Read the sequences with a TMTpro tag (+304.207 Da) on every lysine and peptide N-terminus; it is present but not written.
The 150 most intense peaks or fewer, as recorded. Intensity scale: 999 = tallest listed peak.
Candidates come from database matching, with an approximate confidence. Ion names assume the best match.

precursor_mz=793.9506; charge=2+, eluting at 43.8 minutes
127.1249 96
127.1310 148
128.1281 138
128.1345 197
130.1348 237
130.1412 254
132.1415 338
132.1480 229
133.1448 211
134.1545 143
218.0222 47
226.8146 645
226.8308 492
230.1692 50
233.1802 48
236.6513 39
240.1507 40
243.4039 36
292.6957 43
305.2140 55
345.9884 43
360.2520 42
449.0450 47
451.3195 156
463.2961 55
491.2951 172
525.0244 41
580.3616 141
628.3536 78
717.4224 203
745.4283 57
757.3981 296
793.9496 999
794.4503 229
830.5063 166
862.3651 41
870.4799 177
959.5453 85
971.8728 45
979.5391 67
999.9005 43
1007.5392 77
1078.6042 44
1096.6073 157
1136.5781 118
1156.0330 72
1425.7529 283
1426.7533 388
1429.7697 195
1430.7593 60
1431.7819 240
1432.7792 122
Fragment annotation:
| m/z | ion |
|---|---|
| 451.3195 | y(1) +K |
| 580.3616 | y(2) +E |
| 717.4224 | y(3) +H |
| 830.5063 | y(4) +L |
| 959.5453 | y(5) +E |
| 1096.6073 | y(6) +H |
| 491.2951 | b(1) +W |
| 628.3536 | b(2) +H |
| 757.3981 | b(3) +E |
| 870.4799 | b(4) +L |
| 1007.5392 | b(5) +H |
| 1136.5781 | b(6) +E |
| 1078.6042 | y(6)-H2O |
| 463.2961 | a(1) |
| 979.5391 | a(5) |
| 793.9496 | precursor++ |
| 305.2140 | whole tag |
| 127.1249 | reporter |
| 127.1310 | reporter |
| 128.1281 | reporter |
| 128.1345 | reporter |
| 130.1348 | reporter |
| 130.1412 | reporter |
| 132.1415 | reporter |
| 132.1480 | reporter |
| 133.1448 | reporter |
| 134.1545 | reporter |
| 794.4503 | precursor++ M+1 |
Top candidate: WHELHEK, 99%
Modifications: only the fixed ones
Chemical formula: C61[13C]14H113N15[15N]4O18
Calculated monoisotopic mass: 1585.8862 Da
Precursor mass error: +0.3 ppm
Share of listed intensity explained: 63%
Bonds covered: 6 of 6
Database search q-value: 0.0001
Species: Bdellovibrio bacteriovorus
Measured neutral mass: 1585.887 Da

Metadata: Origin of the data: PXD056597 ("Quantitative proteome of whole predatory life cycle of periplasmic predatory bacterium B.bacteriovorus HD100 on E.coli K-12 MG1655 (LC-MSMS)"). The specimen is from Bdellovibrio bacteriovorus HD100. Sample details: strain: HD100 and K-12 MG1655; material: cell pellet; genotype: wild type; medium: Ca/HEPES buffer. Digest: trypsin. Tandem mass spectra were obtained on Orbitrap Fusion Lumos.